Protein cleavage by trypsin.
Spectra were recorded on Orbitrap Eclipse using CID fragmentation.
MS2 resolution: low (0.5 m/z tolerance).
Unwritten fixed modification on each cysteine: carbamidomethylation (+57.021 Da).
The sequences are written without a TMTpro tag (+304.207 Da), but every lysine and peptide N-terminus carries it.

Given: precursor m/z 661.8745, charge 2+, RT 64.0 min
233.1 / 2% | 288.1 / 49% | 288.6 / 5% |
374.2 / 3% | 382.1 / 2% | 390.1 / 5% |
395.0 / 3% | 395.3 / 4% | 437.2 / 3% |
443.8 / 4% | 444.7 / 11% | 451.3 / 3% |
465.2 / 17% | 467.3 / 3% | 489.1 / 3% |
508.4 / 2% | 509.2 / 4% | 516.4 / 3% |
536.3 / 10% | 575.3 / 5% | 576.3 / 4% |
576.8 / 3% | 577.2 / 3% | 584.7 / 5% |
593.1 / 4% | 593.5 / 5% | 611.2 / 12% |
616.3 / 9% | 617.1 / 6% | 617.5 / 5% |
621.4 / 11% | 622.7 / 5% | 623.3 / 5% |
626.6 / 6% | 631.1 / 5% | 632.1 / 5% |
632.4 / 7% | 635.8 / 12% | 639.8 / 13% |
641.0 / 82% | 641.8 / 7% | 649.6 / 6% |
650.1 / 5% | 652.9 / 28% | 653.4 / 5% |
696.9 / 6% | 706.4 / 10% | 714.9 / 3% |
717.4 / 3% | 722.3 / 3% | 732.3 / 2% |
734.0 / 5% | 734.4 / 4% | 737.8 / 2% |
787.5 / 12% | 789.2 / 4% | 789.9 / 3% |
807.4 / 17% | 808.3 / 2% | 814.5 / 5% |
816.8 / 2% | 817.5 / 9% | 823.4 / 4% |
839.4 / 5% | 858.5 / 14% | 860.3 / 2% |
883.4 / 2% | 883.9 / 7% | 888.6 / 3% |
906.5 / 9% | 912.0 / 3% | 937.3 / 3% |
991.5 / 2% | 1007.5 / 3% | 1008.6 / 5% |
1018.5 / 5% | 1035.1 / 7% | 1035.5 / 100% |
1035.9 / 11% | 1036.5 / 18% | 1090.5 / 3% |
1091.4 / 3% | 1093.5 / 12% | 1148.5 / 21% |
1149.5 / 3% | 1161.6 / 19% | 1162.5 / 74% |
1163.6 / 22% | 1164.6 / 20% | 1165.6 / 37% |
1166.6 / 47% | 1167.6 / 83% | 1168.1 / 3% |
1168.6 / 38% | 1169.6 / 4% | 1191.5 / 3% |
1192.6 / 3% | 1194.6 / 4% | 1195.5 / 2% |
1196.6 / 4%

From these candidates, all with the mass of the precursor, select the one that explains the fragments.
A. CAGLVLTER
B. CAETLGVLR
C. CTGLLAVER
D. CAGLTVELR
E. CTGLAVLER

CAGLTVELR, option D.

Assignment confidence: confident
Labelled peaks:
1035.5 b7
288.1 y2
652.9 prec-H2O++
1148.5 b8
465.2 b1
807.4 b5
858.5 y8
787.5 y7
706.4 b4
536.3 b2
906.5 b6
575.3 b3-H2O
888.6 b6-H2O
1149.5 b8 iso1
1007.5 a7
437.2 a1
808.3 b5 iso1